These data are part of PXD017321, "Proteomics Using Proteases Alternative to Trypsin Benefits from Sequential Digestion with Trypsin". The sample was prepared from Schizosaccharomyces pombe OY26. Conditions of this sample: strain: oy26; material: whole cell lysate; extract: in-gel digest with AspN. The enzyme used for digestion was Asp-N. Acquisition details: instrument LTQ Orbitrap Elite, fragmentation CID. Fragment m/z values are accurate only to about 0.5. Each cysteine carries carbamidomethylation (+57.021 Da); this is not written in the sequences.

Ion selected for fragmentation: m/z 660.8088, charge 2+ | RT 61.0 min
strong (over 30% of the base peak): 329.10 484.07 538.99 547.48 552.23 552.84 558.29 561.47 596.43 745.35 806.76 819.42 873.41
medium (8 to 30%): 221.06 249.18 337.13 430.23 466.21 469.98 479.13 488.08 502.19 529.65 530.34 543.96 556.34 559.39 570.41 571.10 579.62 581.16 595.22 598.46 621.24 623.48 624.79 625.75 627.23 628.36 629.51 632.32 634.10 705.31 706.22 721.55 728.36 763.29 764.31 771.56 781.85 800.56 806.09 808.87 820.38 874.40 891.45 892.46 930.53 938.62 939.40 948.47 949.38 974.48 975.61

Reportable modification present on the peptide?
None to report.

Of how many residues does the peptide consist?
It has 10 residues.

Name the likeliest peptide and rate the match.
  EDKENFKTFY - confident, 99%

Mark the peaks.
y(2) at 329.10, y(3) at 430.23, b(4) at 502.19, y(8)^2 at 538.99, y(4) at 558.29, y(4) iso1 at 559.39, y(9)^2 at 596.43, y(5) at 705.31, b(6)-H2O at 745.35, b(6) at 763.29, y(6) at 819.42, y(6) iso1 at 820.38, b(7)-H2O at 873.41, b(7) at 891.45, b(7) iso1 at 892.46, y(7) at 948.47, y(7) iso1 at 949.38, b(8)-H2O at 974.48, b(8)-H2O iso1 at 975.61

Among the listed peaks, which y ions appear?
y2, y3, y4, y5, y6, y7, y8 and y9.

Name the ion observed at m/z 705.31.
Identity of m/z 705.31: y(5) - the last 5 residues (FKTFY), charge 1+.